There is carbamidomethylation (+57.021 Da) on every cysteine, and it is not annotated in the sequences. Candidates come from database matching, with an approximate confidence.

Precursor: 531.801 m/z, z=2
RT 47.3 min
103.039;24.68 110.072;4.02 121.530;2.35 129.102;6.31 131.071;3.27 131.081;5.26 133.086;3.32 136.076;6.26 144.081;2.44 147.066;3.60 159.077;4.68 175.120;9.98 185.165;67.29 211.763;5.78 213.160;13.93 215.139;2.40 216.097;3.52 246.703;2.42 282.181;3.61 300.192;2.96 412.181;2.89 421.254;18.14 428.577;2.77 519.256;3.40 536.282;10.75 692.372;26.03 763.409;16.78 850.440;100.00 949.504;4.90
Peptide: LVSAGVDFVR
How sure: high, 99%
Competing matches: none in contention
Calculated monoisotopic mass: 1061.5869 Da | Bond coverage: 7 of 9 | Residues the ladder does not order: G5-V6, F8-V9
Fragment ions:
175.120 → y1+
421.254 → y3+
536.282 → y4+
692.372 → y6+
763.409 → y7+
850.440 → y8+
949.504 → y9+
213.160 → b2+
300.192 → b3+
519.256 → y4-NH3+
282.181 → b3-H2O+
185.165 → a2+
131.081 → int. SA-CO
159.077 → int. SA
216.097 → int. SAG

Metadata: For digestion, trypsin was used.